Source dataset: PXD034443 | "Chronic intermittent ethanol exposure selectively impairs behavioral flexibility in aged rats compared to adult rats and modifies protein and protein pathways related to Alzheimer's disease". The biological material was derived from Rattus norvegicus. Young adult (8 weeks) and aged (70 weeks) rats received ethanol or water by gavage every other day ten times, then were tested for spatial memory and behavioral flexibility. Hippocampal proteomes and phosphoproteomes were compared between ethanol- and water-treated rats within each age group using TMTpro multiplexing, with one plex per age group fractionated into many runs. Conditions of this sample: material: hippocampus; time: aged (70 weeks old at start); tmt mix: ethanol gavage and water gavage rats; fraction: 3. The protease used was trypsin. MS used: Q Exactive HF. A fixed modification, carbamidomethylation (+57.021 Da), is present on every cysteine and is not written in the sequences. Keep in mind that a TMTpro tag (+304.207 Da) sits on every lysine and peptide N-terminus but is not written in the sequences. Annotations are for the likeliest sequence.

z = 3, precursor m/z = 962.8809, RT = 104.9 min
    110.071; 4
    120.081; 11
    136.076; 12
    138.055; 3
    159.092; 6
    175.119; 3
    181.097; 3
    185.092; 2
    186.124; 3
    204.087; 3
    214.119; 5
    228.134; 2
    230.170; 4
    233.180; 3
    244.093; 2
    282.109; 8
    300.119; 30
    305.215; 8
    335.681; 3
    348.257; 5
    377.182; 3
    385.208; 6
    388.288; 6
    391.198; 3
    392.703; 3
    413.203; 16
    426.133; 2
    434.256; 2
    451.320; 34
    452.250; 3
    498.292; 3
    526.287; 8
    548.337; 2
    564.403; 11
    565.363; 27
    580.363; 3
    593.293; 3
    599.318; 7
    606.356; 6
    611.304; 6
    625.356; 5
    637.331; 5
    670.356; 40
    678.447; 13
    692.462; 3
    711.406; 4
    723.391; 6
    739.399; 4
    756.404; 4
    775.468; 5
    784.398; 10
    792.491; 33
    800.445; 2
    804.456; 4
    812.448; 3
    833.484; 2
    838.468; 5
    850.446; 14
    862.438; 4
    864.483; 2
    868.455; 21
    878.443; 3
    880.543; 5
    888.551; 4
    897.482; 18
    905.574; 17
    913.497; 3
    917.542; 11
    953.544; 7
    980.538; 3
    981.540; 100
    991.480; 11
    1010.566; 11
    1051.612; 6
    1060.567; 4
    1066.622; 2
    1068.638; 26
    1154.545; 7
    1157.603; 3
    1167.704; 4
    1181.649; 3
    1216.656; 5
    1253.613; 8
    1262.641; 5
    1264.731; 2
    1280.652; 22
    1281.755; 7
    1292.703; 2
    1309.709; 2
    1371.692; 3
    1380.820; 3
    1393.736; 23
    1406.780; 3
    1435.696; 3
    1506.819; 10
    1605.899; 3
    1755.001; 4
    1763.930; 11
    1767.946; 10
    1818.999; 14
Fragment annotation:
m/z 451.32: y1
m/z 565.36: y2
m/z 678.45: y3
m/z 792.49: y4
m/z 905.57: y5
m/z 1068.64: y6
m/z 1167.70: y7
m/z 1281.76: y8
m/z 1380.82: y9
m/z 953.54: y14 2+
m/z 452.25: b1
m/z 599.32: b2
m/z 670.36: b3
m/z 868.46: b5
m/z 981.54: b6
m/z 1280.65: b9
m/z 1393.74: b10
m/z 1506.82: b11
m/z 1605.90: b12
m/z 1819.00: b14
m/z 548.34: y2-NH3
m/z 775.47: y4-NH3
m/z 888.55: y5-NH3
m/z 1051.61: y6-NH3
m/z 1264.73: y8-NH3
m/z 606.36: b3-CH4SO
m/z 804.46: b5-CH4SO
m/z 850.45: b5-H2O
m/z 917.54: b6-CH4SO
m/z 1216.66: b9-CH4SO
m/z 1262.64: b9-H2O
m/z 1755.00: b14-CH4SO
m/z 185.09: int. PS
m/z 186.12: int. VN-CO
m/z 214.12: int. VN
m/z 228.13: int. IN
m/z 282.11: int. PSD-H2O
m/z 300.12: int. PSD
m/z 377.18: int. NVY
m/z 391.20: int. YIN
m/z 413.20: int. LPSD
m/z 526.29: int. PSDLL
m/z 611.30: int. PTLPSD
m/z 625.36: int. PSDLLV
m/z 120.08: imm(F)
m/z 136.08: imm(Y)
m/z 305.22: cleaved tag
Assignment: M(+15.99)FAPTLPSDLLVNVYINLNK [99%]
Elemental formula: C121[13C]14H218N26[15N]4O36S; Monoisotopic mass: 2885.6222 Da; Backbone bonds with an ion: 16 of 19; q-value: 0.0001